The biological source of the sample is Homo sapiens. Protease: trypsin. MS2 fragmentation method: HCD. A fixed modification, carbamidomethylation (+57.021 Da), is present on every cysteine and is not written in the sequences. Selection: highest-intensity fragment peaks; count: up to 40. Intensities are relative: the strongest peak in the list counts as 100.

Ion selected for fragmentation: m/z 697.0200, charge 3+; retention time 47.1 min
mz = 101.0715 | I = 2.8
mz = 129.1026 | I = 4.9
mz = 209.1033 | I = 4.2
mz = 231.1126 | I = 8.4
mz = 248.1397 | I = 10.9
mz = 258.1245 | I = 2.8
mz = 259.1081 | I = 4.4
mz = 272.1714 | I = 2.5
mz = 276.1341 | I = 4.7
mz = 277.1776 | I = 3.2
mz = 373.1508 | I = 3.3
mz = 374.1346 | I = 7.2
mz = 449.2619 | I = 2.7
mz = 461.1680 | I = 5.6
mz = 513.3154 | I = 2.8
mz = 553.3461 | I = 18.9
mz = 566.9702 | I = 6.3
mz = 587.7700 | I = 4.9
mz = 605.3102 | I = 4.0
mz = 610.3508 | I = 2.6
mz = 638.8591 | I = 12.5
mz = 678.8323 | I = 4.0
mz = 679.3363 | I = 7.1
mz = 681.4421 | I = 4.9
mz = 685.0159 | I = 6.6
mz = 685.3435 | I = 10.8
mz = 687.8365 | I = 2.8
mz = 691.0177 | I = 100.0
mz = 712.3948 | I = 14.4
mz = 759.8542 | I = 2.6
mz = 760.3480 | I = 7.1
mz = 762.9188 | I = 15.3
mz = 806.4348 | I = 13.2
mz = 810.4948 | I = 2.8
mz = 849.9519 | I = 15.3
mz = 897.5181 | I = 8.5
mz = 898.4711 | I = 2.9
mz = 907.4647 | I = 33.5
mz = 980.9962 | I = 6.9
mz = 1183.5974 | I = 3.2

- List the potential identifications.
  * QFDSSTFGGHKSEKPALPR (99%)

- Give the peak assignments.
  y2 272.1714
y5 553.3461
y5 2+ 277.1776
y6 681.4421
y8 897.5181
y8 2+ 449.2619
y9 2+ 513.3154
y11 2+ 610.3508
y12 2+ 638.8591
y13 2+ 712.3948
y14 2+ 762.9188
y15 2+ 806.4348
y16 2+ 849.9519
y16 3+ 566.9702
y17 2+ 907.4647
y17 3+ 605.3102
y18 2+ 980.9962
b2 276.1341
b2-H2O 258.1245
b2-NH3 259.1081
b3-H2O 373.1508
b3-NH3 374.1346
b4-NH3 461.1680
b11-H2O 2+ 587.7700
b14-H2O 2+ 759.8542
b14-NH3 2+ 760.3480
a1 101.0715
a2 248.1397
prec-H2O 3+ 691.0177